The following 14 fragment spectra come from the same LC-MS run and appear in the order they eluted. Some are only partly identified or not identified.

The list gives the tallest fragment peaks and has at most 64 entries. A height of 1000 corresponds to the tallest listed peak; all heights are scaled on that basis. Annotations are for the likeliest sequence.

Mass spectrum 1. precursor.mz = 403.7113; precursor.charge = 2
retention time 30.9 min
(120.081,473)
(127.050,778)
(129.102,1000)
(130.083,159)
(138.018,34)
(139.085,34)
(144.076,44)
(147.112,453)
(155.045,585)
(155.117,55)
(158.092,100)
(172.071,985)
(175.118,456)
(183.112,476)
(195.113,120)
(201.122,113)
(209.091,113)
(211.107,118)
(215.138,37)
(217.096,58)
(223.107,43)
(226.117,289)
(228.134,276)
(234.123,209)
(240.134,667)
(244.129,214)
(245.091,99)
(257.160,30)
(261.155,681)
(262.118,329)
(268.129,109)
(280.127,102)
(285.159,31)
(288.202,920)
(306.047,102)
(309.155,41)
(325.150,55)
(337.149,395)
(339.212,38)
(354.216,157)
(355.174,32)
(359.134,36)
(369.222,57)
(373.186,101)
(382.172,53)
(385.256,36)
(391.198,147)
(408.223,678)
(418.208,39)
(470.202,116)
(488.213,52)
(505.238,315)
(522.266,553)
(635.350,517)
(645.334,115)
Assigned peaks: 120.081 -> imm(F); 129.102 -> y1-H2O; 144.076 -> a2; 147.112 -> y1; 155.045 -> b2-NH3; 172.071 -> b2; 228.134 -> int(NL); 234.123 -> int(NF-CO); 244.129 -> y2-NH3; 257.160 -> a3; 261.155 -> y2; 262.118 -> int(NF); 268.129 -> b3-NH3; 382.172 -> b4-NH3; 391.198 -> y3-NH3; 408.223 -> y3; 505.238 -> y4-NH3; 522.266 -> y4; 635.350 -> y5
Matches:
1. GNLNFNK | 99%
Matched intensity: 55%; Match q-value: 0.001; Order not fixed by the main ion series: G1-N2

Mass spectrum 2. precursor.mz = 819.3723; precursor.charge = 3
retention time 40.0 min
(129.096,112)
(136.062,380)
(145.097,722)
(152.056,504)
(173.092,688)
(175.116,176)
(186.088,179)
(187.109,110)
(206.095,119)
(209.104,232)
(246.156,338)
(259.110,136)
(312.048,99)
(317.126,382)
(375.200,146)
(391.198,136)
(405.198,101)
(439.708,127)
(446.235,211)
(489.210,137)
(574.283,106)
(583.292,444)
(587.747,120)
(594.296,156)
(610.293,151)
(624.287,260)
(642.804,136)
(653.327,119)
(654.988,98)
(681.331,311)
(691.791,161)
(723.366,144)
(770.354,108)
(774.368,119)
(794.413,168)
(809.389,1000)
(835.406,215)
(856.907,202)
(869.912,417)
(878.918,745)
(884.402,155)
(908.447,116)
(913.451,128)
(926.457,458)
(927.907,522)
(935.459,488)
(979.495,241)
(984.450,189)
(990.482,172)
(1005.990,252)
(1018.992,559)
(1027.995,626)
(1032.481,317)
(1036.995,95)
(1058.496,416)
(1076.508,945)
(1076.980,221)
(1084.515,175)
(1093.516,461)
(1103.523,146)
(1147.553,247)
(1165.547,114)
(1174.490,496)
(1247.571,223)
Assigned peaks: 145.097 -> a2; 173.092 -> b2; 175.116 -> y1; 186.088 -> int(GQ); 209.104 -> int(HA); 246.156 -> y2; 317.126 -> int(MGQ); 375.200 -> y3; 405.198 -> y7(2+); 439.708 -> y8-H3PO4(2+); 446.235 -> y4; 489.210 -> b5; 574.283 -> y11-H3PO4(2+); 583.292 -> y5; 587.747 -> y10(2+); 642.804 -> y12-H3PO4(2+); 681.331 -> b14-H2O(2+); 691.791 -> y12(2+); 809.389 -> y7; 835.406 -> y16-H3PO4(2+); 878.918 -> y17-H3PO4(2+); 927.907 -> y17(2+); 935.459 -> y18-H3PO4(2+); 984.450 -> y18(2+); 1027.995 -> y20-H3PO4(2+); 1076.508 -> y10-H3PO4; 1076.980 -> y20(2+); 1093.516 -> y21-H3PO4(2+); 1147.553 -> y11-H3PO4; 1174.490 -> y10
Matches:
1. TAMGQLSSQGLHAPTS[+79.9663]PEHAEAR | 98%
Matched intensity: 60%; Order not fixed by the main ion series: T1-A2, G4-Q5, S7-L11, H12-A13, P14-S16, P17-E18

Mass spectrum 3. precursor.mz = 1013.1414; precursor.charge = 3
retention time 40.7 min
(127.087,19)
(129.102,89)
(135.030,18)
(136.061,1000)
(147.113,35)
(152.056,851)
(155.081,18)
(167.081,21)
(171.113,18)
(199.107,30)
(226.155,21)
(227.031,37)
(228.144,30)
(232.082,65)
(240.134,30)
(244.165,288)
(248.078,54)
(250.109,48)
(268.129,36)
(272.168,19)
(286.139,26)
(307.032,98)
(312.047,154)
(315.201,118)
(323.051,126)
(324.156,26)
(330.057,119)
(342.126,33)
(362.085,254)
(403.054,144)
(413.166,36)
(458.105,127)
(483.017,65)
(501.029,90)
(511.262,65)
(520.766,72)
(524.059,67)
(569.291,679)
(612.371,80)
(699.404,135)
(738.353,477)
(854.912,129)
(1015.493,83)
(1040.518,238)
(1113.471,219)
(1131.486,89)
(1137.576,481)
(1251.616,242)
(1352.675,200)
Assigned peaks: 127.087 -> int(GP-CO); 129.102 -> y1-H2O; 147.113 -> y1; 155.081 -> int(GP); 171.113 -> int(VA); 199.107 -> int(PT); 226.155 -> y2-H2O; 228.144 -> b2; 244.165 -> y2; 268.129 -> int(TPS-H2O); 286.139 -> int(TPS); 315.201 -> y3; 324.156 -> int(PPE); 342.126 -> int(PED); 511.262 -> b5; 520.766 -> y10(2+); 569.291 -> y11(2+); 612.371 -> y6; 699.404 -> y7; 738.353 -> b8-H3PO4; 854.912 -> y18(2+); 1040.518 -> y10; 1113.471 -> b11-H2O; 1131.486 -> b11; 1137.576 -> y11; 1251.616 -> y13; 1352.675 -> y14
Matches:
1. RAGPEGTS[+79.9663]PPTPTPSTATGGPPEDSPTVAPK | 75%
2. RAGPEGT[+79.9663]SPPTPTPSTATGGPPEDSPTVAPK | 10%
The peaks do not settle the modification site.

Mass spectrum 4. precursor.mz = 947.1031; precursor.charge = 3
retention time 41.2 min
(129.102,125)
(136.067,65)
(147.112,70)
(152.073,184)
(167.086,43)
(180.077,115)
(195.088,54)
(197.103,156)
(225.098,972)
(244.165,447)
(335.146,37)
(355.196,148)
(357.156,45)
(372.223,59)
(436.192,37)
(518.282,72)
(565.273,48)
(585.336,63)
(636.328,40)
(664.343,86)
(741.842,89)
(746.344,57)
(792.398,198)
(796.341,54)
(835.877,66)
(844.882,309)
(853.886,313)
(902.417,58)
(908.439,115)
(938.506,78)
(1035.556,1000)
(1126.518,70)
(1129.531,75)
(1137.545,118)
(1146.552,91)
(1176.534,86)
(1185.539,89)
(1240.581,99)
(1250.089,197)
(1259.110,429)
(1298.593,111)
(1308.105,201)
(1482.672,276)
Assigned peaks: 129.102 -> y1-H2O; 147.112 -> y1; 197.103 -> a2; 225.098 -> b2; 244.165 -> y2; 355.196 -> y3-NH3; 357.156 -> int(PQM); 372.223 -> y3; 518.282 -> y9(2+); 565.273 -> int(PPQQN); 585.336 -> y5; 664.343 -> int(PPQQNV); 746.344 -> b13-H2O(2+); 796.341 -> b7; 853.886 -> b15-H3PO4(2+); 902.417 -> b16-H3PO4(2+); 938.506 -> y8; 1035.556 -> y9; 1146.552 -> y20-H3PO4(2+); 1185.539 -> y10-NH3; 1259.110 -> y22-H3PO4(2+); 1308.105 -> y22(2+)
Matches:
1. HSPQMSQFQSLTHQS[+79.9663]PPQQNVQPK | 35%
2. HSPQMSQFQS[+79.9663]LTHQSPPQQNVQPK | 30%
3. HSPQMSQFQSLT[+79.9663]HQSPPQQNVQPK | 20%
The peaks do not settle the modification site.

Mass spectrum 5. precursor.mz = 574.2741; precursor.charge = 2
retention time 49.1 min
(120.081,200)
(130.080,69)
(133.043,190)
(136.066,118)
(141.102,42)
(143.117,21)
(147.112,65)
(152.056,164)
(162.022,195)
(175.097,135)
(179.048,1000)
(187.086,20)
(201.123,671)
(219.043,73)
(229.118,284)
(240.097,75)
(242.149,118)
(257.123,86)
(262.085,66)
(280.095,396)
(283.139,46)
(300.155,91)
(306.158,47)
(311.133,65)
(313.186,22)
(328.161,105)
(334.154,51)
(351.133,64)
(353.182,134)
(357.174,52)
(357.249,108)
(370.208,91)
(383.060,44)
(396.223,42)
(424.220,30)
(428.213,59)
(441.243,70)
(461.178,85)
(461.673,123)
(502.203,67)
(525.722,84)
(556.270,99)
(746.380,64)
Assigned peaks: 133.043 -> imm(C(cam)); 179.048 -> y1; 201.123 -> a2; 229.118 -> b2; 242.149 -> int(QL); 257.123 -> int(QQ); 262.085 -> y2-H2O; 280.095 -> y2; 300.155 -> b3; 313.186 -> int(IAQ); 328.161 -> int(AQQ); 351.133 -> y3; 370.208 -> int(QQL); 428.213 -> b4; 441.243 -> int(IAQQ); 461.178 -> y4-H2O; 556.270 -> b5
Matches:
1. DIAQQLQATC[+57.0215] | 99%
Matched intensity: 62%; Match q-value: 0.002; Order not fixed by the main ion series: D1-I2, L6-Q7

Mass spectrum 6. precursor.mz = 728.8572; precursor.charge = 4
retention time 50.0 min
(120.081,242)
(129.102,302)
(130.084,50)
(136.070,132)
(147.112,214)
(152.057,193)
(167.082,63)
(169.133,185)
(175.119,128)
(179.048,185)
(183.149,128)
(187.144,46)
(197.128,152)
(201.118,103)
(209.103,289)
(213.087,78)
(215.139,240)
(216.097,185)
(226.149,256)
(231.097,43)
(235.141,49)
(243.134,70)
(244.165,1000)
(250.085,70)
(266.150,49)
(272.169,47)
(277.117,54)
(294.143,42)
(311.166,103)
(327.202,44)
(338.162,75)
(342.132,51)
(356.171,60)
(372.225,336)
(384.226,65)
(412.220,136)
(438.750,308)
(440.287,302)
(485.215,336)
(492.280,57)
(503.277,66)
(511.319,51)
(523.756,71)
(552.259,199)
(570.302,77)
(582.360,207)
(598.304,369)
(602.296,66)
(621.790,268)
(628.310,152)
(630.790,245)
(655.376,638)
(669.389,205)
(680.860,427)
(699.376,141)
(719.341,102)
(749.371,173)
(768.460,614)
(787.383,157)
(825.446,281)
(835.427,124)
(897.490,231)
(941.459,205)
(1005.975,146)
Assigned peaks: 120.081 -> imm(F); 129.102 -> y1-H2O; 130.084 -> y1-NH3; 147.112 -> y1; 235.141 -> b5(2+); 244.165 -> y2; 266.150 -> int(PPA); 342.132 -> int(PDE); 372.225 -> b4; 412.220 -> int(TNPV); 440.287 -> y4; 582.360 -> b6; 655.376 -> y6; 669.389 -> b7; 768.460 -> y7; 787.383 -> b15(2+); 825.446 -> b9-H3PO4; 897.490 -> y8
Matches:
1. KGSVPLSSS[+79.9663]PPATHFPDETEITNPVPK | 70%
2. KGSVPLSS[+79.9663]SPPATHFPDETEITNPVPK | 15%
The peaks do not settle the modification site.

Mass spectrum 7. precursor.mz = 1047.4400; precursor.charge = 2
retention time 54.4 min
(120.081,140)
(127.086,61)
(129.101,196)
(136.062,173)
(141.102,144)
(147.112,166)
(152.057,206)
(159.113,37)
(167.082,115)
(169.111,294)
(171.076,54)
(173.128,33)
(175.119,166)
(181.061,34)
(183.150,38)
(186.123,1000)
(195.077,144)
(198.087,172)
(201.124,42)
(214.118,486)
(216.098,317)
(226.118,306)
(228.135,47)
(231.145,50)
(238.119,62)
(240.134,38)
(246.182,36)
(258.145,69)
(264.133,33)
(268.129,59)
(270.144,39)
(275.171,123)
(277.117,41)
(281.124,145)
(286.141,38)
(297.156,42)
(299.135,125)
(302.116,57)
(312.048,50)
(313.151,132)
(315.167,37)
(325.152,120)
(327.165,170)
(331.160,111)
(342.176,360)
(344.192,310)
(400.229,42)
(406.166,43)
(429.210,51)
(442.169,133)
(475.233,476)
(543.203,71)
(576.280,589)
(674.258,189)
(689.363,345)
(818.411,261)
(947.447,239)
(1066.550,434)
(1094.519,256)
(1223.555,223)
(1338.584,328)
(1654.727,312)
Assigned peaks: 120.081 -> imm(F); 129.101 -> y1-H2O; 147.112 -> y1; 186.123 -> a2; 198.087 -> int(QS-H2O); 214.118 -> b2; 216.098 -> int(QS); 228.135 -> int(VQ); 258.145 -> y2-NH3; 275.171 -> y2; 277.117 -> int(EF); 297.156 -> int(VQS-H2O); 315.167 -> int(VQS); 325.152 -> b3-NH3; 342.176 -> b3; 344.192 -> y3-H3PO4; 429.210 -> b4; 442.169 -> y3; 475.233 -> y4-H3PO4; 576.280 -> y5-H3PO4; 674.258 -> y5; 689.363 -> y6-H3PO4; 818.411 -> y7-H3PO4; 947.447 -> y8-H3PO4; 1094.519 -> y9-H3PO4; 1223.555 -> y10-H3PO4; 1338.584 -> y11-H3PO4; 1654.727 -> y14-H3PO4
Matches:
1. NVQSTQDEFEELTMS[+79.9663]QK | 99%
Matched intensity: 66%; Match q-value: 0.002; Order not fixed by the main ion series: N1-V2, T5-L12, T13-M14

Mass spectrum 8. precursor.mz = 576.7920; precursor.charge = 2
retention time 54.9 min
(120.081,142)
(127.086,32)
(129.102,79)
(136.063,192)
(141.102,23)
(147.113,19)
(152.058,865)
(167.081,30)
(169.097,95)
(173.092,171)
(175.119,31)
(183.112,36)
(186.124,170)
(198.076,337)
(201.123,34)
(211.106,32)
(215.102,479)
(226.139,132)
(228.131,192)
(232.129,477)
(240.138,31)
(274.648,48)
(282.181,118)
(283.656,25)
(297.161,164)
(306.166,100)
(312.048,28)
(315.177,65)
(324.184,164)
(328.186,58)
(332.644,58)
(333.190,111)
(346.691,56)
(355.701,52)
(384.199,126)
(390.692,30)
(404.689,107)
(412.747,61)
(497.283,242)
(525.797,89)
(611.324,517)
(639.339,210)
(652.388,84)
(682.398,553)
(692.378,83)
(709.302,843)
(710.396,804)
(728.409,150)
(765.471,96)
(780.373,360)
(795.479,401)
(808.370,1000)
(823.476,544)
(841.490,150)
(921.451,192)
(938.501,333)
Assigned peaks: 215.102 -> y2-NH3; 232.129 -> y2; 306.166 -> b6-H3PO4(2+); 315.177 -> b3; 328.186 -> y3-NH3; 355.701 -> b7-H3PO4(2+); 384.199 -> b4-H3PO4; 404.689 -> b7(2+); 497.283 -> b5-H3PO4; 611.324 -> b6-H3PO4; 709.302 -> b6; 710.396 -> b7-H3PO4; 780.373 -> a7; 808.370 -> b7; 823.476 -> b8-H3PO4; 921.451 -> b8
Matches:
1. RASS[+79.9663]LNVLNV | 90%
2. RAS[+79.9663]SLNVLNV | 5%
The peaks do not settle the modification site.
Matched intensity: 51%; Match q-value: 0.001; Order not fixed by the main ion series: R1-S3, S4-N6, N9-V10

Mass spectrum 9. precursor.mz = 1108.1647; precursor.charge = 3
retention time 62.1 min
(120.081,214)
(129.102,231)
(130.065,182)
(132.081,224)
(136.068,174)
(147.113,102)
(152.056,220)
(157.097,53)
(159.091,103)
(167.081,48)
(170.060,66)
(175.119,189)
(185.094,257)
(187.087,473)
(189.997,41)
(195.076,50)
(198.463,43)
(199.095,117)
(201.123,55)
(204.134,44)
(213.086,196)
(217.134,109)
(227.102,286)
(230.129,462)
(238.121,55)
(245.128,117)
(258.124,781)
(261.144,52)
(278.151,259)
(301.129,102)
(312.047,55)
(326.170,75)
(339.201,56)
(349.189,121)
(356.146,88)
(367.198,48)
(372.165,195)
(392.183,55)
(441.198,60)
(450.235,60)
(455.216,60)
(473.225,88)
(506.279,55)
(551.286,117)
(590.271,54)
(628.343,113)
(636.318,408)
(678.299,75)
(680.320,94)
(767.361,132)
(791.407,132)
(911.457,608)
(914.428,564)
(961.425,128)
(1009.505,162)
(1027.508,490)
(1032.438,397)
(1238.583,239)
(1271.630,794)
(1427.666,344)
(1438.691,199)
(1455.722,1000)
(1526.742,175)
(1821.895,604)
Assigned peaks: 120.081 -> imm(F); 129.102 -> y1-H2O; 147.113 -> y1; 157.097 -> int(PS-CO); 159.091 -> imm(W); 167.081 -> int(PS-H2O); 185.094 -> int(PS); 217.134 -> int(PF-CO); 227.102 -> int(PE); 230.129 -> a2; 245.128 -> int(PF); 258.124 -> b2; 278.151 -> y2; 301.129 -> int(WN); 349.189 -> y3; 356.146 -> int(PEE); 367.198 -> int(APPT); 372.165 -> b3; 450.235 -> y4; 551.286 -> y5; 636.318 -> y11(2+); 680.320 -> y6; 767.361 -> y7; 911.457 -> y17(2+); 914.428 -> y8; 1009.505 -> y9-H2O; 1027.508 -> y9; 1271.630 -> y11; 1438.691 -> y13-NH3; 1455.722 -> y13; 1526.742 -> y14; 1821.895 -> y17
Matches:
1. AWNPEES[+79.9663]TGGPHSAPPTAPSPFLFSETTAMK | 60%
2. AWNPEEST[+79.9663]GGPHSAPPTAPSPFLFSETTAMK | 25%
3. AWNPEESTGGPHS[+79.9663]APPTAPSPFLFSETTAMK | 15%
The peaks do not settle the modification site.

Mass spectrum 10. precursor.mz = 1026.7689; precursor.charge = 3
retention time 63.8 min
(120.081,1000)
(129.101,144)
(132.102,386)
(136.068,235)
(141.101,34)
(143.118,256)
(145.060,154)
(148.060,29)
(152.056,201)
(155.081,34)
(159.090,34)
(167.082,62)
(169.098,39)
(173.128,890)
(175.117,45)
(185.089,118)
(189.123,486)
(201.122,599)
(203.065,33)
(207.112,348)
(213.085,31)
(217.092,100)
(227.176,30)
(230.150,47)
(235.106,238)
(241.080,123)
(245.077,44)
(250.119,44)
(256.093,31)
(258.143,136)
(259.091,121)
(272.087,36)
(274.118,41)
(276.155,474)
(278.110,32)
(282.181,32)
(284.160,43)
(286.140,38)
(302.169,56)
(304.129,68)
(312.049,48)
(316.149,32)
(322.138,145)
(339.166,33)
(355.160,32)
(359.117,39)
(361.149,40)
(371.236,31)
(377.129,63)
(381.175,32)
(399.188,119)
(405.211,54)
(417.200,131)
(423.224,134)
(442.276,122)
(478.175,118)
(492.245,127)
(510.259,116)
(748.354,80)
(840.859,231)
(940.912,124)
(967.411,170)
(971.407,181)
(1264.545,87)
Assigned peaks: 120.081 -> imm(F); 132.102 -> y1; 145.060 -> int(SG); 173.128 -> a2; 189.123 -> y2; 201.122 -> b2; 203.065 -> int(SD); 207.112 -> int(SF-CO); 213.085 -> int(DP); 235.106 -> int(SF); 258.143 -> y3-H2O; 276.155 -> y3; 284.160 -> b3-H2O; 302.169 -> b3; 304.129 -> int(SFS-H2O); 316.149 -> int(SDI); 322.138 -> int(SFS); 377.129 -> int(SSSD); 399.188 -> b4-H2O; 405.211 -> y4-H2O; 417.200 -> b4; 423.224 -> y4; 492.245 -> y5-H2O; 510.259 -> y5; 840.859 -> b16-H3PO4(2+); 940.912 -> b18-H3PO4(2+)
Matches:
1. SLTDPSQESHTEAIS[+79.9663]DAETSSSDISFSGI | 50%
2. SLTDPS[+79.9663]QESHTEAISDAETSSSDISFSGI | 10%
3. SLTDPSQESHTEAISDAETS[+79.9663]SSDISFSGI | 5%
4. SLTDPSQES[+79.9663]HTEAISDAETSSSDISFSGI | 5%
The peaks do not settle the modification site.

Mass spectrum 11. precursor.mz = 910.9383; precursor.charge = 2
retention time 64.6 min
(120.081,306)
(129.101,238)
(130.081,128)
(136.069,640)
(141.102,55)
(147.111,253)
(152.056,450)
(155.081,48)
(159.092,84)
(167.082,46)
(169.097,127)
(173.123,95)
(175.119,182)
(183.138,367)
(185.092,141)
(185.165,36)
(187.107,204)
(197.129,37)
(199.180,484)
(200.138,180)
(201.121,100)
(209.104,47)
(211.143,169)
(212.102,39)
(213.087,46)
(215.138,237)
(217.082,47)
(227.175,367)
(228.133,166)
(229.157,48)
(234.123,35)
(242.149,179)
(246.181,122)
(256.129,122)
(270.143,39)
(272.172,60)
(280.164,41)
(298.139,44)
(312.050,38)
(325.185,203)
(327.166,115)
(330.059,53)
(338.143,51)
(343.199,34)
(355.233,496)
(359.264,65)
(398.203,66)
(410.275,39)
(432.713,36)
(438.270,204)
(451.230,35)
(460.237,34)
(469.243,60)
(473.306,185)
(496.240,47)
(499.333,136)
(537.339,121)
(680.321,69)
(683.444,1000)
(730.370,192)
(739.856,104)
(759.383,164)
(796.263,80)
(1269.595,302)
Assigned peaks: 129.101 -> y1-H2O; 147.111 -> y1; 199.180 -> a2; 227.175 -> b2; 229.157 -> y2-NH3; 246.181 -> y2; 325.185 -> int(PLN); 355.233 -> b3; 359.264 -> y3; 438.270 -> int(PLNL); 473.306 -> y4; 537.339 -> int(PLNLV); 683.444 -> y6; 1269.595 -> y12-H3PO4
Matches:
1. ILQVDDDS[+79.9663]GDPLNLVK | 99%
Matched intensity: 41%; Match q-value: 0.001; Order not fixed by the main ion series: V4-D10, P11-L12

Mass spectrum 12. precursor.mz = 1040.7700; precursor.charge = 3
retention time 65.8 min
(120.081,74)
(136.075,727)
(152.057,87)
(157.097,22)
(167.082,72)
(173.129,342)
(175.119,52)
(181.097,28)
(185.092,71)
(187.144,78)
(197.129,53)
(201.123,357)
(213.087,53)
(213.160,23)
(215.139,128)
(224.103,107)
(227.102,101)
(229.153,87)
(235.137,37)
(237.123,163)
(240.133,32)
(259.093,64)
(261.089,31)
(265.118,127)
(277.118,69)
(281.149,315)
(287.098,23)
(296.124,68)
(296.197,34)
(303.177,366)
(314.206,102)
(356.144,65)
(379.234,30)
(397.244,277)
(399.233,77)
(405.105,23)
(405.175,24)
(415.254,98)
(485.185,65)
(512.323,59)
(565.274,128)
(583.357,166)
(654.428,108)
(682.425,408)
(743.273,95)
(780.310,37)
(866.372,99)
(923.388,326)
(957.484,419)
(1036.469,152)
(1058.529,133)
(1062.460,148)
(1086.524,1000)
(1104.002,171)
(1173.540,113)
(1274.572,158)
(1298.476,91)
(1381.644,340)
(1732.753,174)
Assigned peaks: 136.075 -> imm(Y); 157.097 -> int(VG); 227.102 -> int(EP); 237.123 -> int(TY-CO); 259.093 -> int(EE); 261.089 -> int(EM); 265.118 -> int(TY); 281.149 -> y2; 356.144 -> int(EPE); 399.233 -> b3; 405.105 -> int(C[+57.0215]DE); 485.185 -> int(EPEE); 512.323 -> b4; 583.357 -> b5; 654.428 -> a6; 682.425 -> b6; 743.273 -> int(PEEEEE); 957.484 -> b8; 1058.529 -> a9; 1062.460 -> b18-H3PO4(2+); 1086.524 -> b9; 1381.644 -> b12-H3PO4
Matches:
1. RLELAVC[+57.0215]DEPS[+79.9663]EPEEEEEMEVGTTYV | 85%
Matched intensity: 52%; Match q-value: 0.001; Order not fixed by the main ion series: R1-E3, C7-D8, P10-T24, Y25-V26

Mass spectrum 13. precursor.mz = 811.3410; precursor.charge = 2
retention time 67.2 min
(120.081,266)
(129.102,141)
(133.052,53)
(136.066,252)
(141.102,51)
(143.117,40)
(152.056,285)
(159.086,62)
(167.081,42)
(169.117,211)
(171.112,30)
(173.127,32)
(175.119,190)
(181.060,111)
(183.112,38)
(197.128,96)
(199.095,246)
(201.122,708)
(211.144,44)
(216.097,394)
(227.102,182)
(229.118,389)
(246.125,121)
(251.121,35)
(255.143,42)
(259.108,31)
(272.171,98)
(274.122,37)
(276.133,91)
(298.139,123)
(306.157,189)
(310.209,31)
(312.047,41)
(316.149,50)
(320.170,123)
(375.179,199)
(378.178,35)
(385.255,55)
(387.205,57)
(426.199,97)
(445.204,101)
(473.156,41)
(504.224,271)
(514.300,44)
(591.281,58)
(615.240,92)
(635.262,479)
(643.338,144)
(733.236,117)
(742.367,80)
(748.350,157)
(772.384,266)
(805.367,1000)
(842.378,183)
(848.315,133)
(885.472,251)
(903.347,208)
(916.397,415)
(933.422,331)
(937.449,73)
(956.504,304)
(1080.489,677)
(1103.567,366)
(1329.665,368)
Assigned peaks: 120.081 -> imm(F); 143.117 -> int(GL-CO); 171.112 -> int(GL); 175.119 -> y1; 201.122 -> a2; 216.097 -> int(SQ); 229.118 -> b2; 276.133 -> int(QF); 298.139 -> b3-H2O; 306.157 -> y2; 316.149 -> b3; 375.179 -> y3-H3PO4; 426.199 -> b4-H2O; 473.156 -> y3; 504.224 -> y4-H3PO4; 591.281 -> b5; 635.262 -> y5-H3PO4; 733.236 -> y5; 748.350 -> y6-H3PO4; 805.367 -> y7-H3PO4; 903.347 -> y7; 933.422 -> y8-H3PO4; 1080.489 -> y9-H3PO4
Matches:
1. DLSQFQGLMES[+79.9663]MR | 99%
Matched intensity: 53%; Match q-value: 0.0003; Order not fixed by the main ion series: D1-L2, Q4-F5, G7-L8, M9-E10

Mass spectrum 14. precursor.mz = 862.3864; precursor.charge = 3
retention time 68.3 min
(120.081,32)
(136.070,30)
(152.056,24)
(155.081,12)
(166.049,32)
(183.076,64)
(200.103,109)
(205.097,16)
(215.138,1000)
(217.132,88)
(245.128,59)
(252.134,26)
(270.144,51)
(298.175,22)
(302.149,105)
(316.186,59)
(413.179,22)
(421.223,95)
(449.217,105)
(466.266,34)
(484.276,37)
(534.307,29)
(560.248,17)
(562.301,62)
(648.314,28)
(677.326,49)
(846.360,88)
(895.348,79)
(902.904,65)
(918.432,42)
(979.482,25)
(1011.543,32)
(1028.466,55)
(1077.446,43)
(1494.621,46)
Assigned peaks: 120.081 -> imm(F); 183.076 -> b2-NH3; 200.103 -> b2; 205.097 -> int(FG); 215.138 -> y2; 217.132 -> int(PF-CO); 245.128 -> int(PF); 252.134 -> int(PAT-H2O); 270.144 -> int(PAT); 298.175 -> y3-H2O; 302.149 -> int(PFG); 316.186 -> y3; 449.217 -> int(PFGF); 466.266 -> y5-H2O; 484.276 -> y5; 562.301 -> int(PFGFI); 648.314 -> b6; 677.326 -> int(PFGFID); 846.360 -> y15-H2O(2+); 1011.543 -> y9
Matches:
1. AQPFGFIDS[+79.9663]DTDAEEERIPATPV | 55%
2. AQPFGFIDSDT[+79.9663]DAEEERIPATPV | 30%
The peaks do not settle the modification site.

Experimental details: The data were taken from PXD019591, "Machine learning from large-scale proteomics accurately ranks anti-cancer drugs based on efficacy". In terms of species, the sample is from Homo sapiens. Sample details: material: cancer cell line. The digesting enzyme was trypsin. For these measurements the instrument was Q Exactive Plus.